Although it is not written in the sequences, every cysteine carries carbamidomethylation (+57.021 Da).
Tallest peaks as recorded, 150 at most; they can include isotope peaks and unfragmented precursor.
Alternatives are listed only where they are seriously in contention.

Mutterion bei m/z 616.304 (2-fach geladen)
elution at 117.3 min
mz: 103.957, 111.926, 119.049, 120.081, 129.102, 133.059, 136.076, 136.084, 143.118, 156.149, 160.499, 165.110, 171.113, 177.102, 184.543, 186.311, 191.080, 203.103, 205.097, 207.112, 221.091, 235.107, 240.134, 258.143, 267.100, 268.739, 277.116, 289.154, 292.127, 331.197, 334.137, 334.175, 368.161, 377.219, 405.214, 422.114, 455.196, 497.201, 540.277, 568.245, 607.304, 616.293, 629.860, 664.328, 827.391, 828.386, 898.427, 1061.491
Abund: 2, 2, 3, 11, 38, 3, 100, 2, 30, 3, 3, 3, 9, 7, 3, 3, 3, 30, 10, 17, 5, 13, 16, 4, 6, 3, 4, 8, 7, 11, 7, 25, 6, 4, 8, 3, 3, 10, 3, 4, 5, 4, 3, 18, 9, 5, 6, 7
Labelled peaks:
mz,ion
203.103,y_2 +PS
331.197,y_3 +K
607.304,y_5 +FE
664.328,y_6 +G
827.391,y_7 +Y
898.427,y_8 +A
1061.491,y_9 +Y
171.113,b_2 +GI
334.175,b_3 +Y
405.214,b_4 +A
143.118,a_2
377.219,a_4
177.102,GF-CO internal
205.097,GF internal
207.112,YA-CO internal
221.091,YG internal
235.107,YA internal
240.134,EK-H2O internal
258.143,EK internal
277.116,FE internal
292.127,AYG internal
334.137,GFE internal
368.161,YGF internal
497.201,YGFE internal
120.081,immonium F
136.076,immonium Y
Possible identities: {"GIYAYGFEKPS": "99%"}
Share of listed intensity explained: 77%; Backbone bonds with an ion: 7 of 10; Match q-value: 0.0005; Neutral mass: 1230.593 Da; Termini: one end was not made by the enzyme

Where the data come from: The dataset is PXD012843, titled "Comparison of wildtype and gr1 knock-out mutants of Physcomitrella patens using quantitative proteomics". The sample material stems from Physcomitrium patens. Sample details: material: protonema; treatment: high light; time: 1 h; mixed genotypes: wild type background (plastid roGFP2 sensor line) and gr1 knockout. The digestion used trypsin. These are HCD spectra acquired on Q Exactive.